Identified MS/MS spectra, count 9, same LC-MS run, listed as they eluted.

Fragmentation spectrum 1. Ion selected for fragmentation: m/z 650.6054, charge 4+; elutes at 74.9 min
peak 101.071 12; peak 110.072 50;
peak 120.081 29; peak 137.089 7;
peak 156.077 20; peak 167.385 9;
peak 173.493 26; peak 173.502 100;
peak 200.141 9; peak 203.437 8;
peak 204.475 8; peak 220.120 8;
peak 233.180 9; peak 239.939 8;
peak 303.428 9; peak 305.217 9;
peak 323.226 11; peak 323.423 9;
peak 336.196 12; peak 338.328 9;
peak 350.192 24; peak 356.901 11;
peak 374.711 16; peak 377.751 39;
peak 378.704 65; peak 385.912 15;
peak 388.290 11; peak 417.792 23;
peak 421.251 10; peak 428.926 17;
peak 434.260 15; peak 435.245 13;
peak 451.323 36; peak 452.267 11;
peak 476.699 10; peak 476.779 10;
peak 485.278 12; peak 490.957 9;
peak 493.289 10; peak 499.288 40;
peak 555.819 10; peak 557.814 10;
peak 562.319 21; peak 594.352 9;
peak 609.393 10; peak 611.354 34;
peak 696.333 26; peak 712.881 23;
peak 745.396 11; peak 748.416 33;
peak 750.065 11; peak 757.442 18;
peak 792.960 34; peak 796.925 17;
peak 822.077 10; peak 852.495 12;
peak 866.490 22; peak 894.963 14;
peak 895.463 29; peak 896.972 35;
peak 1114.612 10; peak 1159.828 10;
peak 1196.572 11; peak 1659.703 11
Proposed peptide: (+304.21)-EQHGLQLQGEVSQLHC(+57.02)K(+304.21) [0.99]
Fragment ions: {"immonium Q": 101.071, "immonium H": 110.072, "cleaved tag": 305.217, "b3²⁺": 350.192, "y3²⁺": 374.711, "b4²⁺": 378.704, "b1": 434.260, "b5²⁺": 435.245, "y1": 451.323, "b7²⁺": 555.819, "b2": 562.319, "y2": 611.354, "b10²⁺": 712.881, "y10²⁺": 745.396, "y3": 748.416, "b12-H2O²⁺": 796.925}

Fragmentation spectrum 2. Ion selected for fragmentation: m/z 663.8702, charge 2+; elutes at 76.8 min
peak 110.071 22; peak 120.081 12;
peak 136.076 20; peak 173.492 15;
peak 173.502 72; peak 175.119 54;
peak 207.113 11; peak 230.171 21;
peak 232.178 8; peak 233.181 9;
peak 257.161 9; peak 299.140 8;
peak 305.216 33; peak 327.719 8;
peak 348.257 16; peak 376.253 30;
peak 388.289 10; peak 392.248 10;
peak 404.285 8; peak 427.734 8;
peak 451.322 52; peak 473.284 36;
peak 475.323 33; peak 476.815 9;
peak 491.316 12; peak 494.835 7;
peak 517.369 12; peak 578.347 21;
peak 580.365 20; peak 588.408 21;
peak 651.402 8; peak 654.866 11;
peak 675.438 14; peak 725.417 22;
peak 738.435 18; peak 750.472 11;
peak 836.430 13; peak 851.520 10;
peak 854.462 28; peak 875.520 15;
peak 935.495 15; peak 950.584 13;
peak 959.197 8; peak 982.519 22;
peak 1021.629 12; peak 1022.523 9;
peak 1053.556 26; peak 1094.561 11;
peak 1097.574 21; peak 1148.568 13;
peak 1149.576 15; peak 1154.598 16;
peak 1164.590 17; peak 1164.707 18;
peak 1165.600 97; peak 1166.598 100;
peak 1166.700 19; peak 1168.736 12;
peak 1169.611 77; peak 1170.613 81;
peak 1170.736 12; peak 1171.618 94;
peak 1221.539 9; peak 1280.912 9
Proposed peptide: (+304.21)-SVSFEQAVR [0.99]
Fragment ions: {"immonium F": 120.081, "y1": 175.119, "y2-NH3": 257.161, "cleaved tag": 305.216, "b1": 392.248, "y4": 473.284, "b2": 491.316, "b3": 578.347, "prec-H2O²⁺": 654.866, "b4": 725.417, "y7": 836.430, "b5": 854.462, "y8": 935.495, "b6": 982.519, "b7": 1053.556}
Likely co-fragmented peptide: (+304.21)-AVLSAEK(+304.21) (2+), giving y1 451.322, b2 475.323, y2 580.365, b3 588.408, y3 651.402, b4 675.438, y4 738.435, y5 851.520, b6 875.520, y6 950.584

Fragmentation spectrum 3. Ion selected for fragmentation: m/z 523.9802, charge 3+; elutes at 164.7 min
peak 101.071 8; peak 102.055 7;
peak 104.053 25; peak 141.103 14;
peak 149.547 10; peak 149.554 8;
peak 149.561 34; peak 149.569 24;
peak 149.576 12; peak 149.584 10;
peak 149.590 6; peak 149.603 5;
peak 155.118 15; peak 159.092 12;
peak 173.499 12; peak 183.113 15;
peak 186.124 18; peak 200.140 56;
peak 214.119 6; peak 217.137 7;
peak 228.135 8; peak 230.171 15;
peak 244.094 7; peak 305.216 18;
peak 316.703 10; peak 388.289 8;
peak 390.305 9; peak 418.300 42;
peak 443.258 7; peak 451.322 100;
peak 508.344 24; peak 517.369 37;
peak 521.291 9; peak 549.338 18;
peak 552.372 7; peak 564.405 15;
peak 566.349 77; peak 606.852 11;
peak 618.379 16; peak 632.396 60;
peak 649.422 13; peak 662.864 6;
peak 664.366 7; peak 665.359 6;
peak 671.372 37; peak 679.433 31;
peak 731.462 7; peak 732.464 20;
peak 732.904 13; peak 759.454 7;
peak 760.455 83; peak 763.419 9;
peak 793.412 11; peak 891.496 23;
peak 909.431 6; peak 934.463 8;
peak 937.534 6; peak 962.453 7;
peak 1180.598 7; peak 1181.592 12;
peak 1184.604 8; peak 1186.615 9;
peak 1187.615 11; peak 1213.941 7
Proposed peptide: (+304.21)-LVDQMIDK(+304.21) [0.90]
Fragment ions: {"immonium Q": 101.071, "immonium M": 104.053, "internal-DQ": 244.094, "cleaved tag": 305.216, "a1": 390.305, "b1": 418.300, "y1": 451.322, "b2": 517.369, "y2": 566.349, "b3": 632.396, "y3": 679.433, "a4": 732.464, "b4": 760.455, "b5": 891.496}

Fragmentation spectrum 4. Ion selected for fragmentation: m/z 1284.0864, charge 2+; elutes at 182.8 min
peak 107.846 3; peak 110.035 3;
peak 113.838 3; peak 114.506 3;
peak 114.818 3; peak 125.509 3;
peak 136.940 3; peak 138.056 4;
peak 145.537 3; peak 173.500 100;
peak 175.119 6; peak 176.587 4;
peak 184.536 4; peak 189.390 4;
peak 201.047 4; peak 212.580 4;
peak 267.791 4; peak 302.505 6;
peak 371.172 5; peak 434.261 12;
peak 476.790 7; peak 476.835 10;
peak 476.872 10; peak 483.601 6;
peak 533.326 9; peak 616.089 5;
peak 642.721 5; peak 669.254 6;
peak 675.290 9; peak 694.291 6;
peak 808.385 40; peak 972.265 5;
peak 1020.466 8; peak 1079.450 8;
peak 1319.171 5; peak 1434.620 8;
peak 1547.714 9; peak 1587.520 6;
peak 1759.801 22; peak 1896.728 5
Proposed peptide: (+304.21)-EVC(+57.02)DPDIGGQILMC(+57.02)PQC(+57.02)DR [0.90]
Fragment ions: {"y1": 175.119, "b1": 434.261, "b2": 533.326, "y5": 675.290, "b4": 808.385, "b6": 1020.466, "y8": 1079.450, "y12": 1434.620, "y13": 1547.714, "y15": 1759.801}

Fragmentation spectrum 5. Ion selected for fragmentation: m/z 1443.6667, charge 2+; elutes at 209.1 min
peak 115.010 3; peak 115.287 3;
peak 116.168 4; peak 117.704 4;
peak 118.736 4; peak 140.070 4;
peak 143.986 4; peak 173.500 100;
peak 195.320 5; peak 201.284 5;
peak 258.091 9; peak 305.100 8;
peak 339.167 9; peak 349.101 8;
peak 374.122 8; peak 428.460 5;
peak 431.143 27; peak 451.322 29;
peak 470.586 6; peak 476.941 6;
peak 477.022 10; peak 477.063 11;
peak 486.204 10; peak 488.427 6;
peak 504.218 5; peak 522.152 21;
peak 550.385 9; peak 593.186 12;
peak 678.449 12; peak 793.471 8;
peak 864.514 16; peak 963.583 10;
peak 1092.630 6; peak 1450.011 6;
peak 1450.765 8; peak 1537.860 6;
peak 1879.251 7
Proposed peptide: (+42.01)-MMC(+57.02)GAPSATM(+15.99)PATAETQEVADQVK(+304.21) [0.90]
Fragment ions: {"b2": 305.100, "internal-MC(+57.02)G": 349.101, "y1": 451.322, "internal-PSATM(+15.99)": 504.218, "b4": 522.152, "y2": 550.385, "b5": 593.186, "y3": 678.449, "y4": 793.471, "y5": 864.514, "y6": 963.583, "y7": 1092.630, "y10": 1450.765}

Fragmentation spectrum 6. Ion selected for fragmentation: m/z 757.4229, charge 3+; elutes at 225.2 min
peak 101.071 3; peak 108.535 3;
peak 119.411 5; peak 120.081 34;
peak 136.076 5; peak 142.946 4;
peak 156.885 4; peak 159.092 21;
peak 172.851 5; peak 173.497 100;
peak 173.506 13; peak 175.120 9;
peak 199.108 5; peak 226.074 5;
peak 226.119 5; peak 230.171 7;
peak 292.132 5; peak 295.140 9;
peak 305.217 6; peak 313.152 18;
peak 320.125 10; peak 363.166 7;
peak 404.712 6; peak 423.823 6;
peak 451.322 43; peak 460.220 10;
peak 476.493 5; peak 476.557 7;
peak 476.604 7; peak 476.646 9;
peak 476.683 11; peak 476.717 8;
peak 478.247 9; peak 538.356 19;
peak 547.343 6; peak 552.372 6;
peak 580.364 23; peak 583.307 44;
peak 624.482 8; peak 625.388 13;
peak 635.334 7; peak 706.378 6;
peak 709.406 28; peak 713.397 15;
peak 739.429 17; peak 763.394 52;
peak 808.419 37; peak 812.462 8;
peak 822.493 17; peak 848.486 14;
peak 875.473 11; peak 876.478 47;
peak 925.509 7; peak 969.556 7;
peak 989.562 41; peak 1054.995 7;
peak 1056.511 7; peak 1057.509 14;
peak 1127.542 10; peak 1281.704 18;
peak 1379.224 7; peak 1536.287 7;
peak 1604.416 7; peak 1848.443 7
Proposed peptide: (+304.21)-EGGSAGLIPSQFLEEK(+304.21) [0.99]
Fragment ions: {"immonium Q": 101.071, "immonium F": 120.081, "internal-PSQ-H2O": 295.140, "cleaved tag": 305.217, "internal-PSQ": 313.152, "internal-SQF": 363.166, "y1": 451.322, "internal-PSQF": 460.220, "y2": 580.364, "b4": 635.334, "b5": 706.378, "y3": 709.406, "b6": 763.394, "y4": 822.493, "a7": 848.486, "b7": 876.478, "y5": 969.556, "b8": 989.562, "y8": 1281.704}
Likely co-fragmented peptide: (+304.21)-YDPQFGDAFWNSSK(+304.21) (3+), giving y2 538.356, b2 583.307, y3 625.388, y4 739.429, b4 808.419, y5 925.509, b7 1127.542

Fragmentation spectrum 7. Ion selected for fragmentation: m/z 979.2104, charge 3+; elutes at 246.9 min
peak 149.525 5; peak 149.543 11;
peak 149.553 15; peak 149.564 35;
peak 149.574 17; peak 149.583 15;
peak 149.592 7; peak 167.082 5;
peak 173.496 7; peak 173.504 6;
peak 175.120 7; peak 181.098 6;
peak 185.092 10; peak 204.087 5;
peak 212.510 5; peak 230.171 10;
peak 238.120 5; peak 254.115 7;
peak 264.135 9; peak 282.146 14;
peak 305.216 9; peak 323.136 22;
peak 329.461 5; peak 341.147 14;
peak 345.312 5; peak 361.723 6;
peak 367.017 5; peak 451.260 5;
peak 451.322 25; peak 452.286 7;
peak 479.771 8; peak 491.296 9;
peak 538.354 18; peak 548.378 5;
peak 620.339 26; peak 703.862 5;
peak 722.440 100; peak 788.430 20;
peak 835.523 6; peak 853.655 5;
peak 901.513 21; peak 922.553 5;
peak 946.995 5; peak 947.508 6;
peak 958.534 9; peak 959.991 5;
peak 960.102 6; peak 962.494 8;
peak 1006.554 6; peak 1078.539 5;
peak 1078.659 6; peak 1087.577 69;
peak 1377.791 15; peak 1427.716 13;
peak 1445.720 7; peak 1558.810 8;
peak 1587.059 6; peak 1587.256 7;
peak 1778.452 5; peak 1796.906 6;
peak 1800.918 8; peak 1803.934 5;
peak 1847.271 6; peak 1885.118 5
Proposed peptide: (+304.21)-WEPALGEPSSSIPTTVGSLPSSK(+304.21) [0.90]
Fragment ions: {"internal-PS-H2O": 167.082, "internal-PS": 185.092, "cleaved tag": 305.216, "y4²⁺": 361.723, "y1": 451.322, "b1": 491.296, "y2": 538.354, "b2": 620.339, "y4": 722.440, "b4": 788.430, "y5": 835.523, "b5": 901.513, "y6": 922.553, "b6": 958.534, "b7": 1087.577, "y11": 1377.791, "b11-H2O": 1427.716, "b11": 1445.720, "b12": 1558.810}

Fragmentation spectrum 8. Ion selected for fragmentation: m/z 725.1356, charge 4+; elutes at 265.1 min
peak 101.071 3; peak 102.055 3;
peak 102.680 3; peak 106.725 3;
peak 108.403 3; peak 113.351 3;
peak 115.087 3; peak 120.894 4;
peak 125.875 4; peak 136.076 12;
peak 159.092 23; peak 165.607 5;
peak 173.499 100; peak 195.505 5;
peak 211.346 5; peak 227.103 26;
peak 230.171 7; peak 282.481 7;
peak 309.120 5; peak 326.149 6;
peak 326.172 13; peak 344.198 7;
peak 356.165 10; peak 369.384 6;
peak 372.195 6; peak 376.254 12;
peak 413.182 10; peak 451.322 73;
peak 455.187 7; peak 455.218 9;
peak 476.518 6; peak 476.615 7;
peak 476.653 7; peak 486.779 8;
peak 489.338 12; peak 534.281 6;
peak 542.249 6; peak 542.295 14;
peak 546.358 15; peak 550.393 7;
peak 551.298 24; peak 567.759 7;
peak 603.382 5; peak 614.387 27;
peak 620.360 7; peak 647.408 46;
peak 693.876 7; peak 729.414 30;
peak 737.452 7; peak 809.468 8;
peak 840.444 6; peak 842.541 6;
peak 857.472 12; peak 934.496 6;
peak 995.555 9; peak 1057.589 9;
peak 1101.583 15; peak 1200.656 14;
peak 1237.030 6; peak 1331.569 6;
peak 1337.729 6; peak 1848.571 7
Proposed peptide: (+304.21)-ALGTPNNEVWPEVESLQDYK(+304.21) [0.99]
Fragment ions: {"immonium Q": 101.071, "immonium E": 102.055, "immonium Y": 136.076, "immonium W": 159.092, "internal-PE": 227.103, "internal-PNN": 326.149, "internal-PEV": 326.172, "b1": 376.254, "internal-WPE": 413.182, "y1": 451.322, "internal-PNNE": 455.187, "internal-PEVE": 455.218, "b2": 489.338, "internal-PEVES": 542.249, "b3": 546.358, "y2": 614.387, "b4": 647.408, "y3": 729.414, "y4-NH3": 840.444, "y4": 857.472, "y6": 1057.589, "b8": 1101.583, "b9": 1200.656}

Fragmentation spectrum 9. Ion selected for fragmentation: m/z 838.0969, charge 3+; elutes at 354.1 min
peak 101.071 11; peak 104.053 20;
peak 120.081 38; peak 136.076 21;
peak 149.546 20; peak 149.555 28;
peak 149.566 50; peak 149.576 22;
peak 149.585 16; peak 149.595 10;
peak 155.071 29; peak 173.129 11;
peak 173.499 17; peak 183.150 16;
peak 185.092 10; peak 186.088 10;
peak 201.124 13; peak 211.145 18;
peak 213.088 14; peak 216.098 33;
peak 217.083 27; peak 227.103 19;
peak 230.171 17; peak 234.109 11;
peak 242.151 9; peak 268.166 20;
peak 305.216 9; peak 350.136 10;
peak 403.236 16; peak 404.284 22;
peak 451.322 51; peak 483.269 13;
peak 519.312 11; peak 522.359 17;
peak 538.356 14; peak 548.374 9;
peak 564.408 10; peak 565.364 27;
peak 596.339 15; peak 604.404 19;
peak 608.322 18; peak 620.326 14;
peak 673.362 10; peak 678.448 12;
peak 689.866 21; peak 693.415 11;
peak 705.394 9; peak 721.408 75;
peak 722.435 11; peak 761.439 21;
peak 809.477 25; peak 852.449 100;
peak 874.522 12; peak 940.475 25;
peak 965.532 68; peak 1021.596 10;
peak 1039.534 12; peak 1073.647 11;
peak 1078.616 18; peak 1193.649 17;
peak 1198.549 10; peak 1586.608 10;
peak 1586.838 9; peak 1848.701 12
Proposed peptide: (+304.21)-ESSLMLLDQGLDPLGYEIQS [0.90]
Fragment ions: {"immonium Q": 101.071, "immonium M": 104.053, "immonium Y": 136.076, "y2-H2O": 216.098, "y2-NH3": 217.083, "y2": 234.109, "internal-PLG": 268.166, "cleaved tag": 305.216, "internal-GYE": 350.136, "b3": 608.322, "internal-PLGYEI": 673.362, "a4": 693.415, "b4": 721.408, "b5": 852.449, "b6": 965.532, "b7": 1078.616, "b8": 1193.649}

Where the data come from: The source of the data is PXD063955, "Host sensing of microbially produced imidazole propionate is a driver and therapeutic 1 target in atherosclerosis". Organism: Mus musculus. The sample was digested using trypsin. Which instrument and fragmentation? Orbitrap Fusion and HCD.